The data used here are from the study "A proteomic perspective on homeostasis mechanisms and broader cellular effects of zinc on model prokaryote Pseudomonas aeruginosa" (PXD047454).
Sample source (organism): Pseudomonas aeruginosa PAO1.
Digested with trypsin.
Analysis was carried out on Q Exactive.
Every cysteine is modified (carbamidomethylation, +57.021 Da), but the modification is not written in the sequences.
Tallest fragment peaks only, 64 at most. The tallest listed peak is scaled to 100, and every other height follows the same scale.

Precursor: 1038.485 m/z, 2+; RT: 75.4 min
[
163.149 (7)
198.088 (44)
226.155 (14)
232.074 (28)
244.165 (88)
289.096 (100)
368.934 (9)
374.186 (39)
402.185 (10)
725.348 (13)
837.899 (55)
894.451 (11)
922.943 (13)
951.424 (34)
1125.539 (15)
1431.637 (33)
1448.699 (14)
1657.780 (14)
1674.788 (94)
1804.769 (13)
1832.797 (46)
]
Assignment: ACGLPEGQGVRPGTYCEPK 0.90
PTMs: only the fixed ones; Molecular formula: C87H138N26O29S2; Calculated monoisotopic mass: 2074.9564 Da; Bond coverage: 6 of 18; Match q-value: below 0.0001; Protein's organism: Pseudomonas aeruginosa; Precursor neutral mass: 2074.955 Da
Peak assignments: y2+ 244.165 | y8+ 951.424 | y13+ 1448.699 | y15+ 1674.788 | y15++ 837.899 | y16++ 894.451 | y17++ 922.943 | b2+ 232.074 | b3+ 289.096 | b4+ 402.185 | b11+ 1125.539 | b17+ 1832.797 | y2-H2O+ 226.155 | y15-NH3+ 1657.780 | a4+ 374.186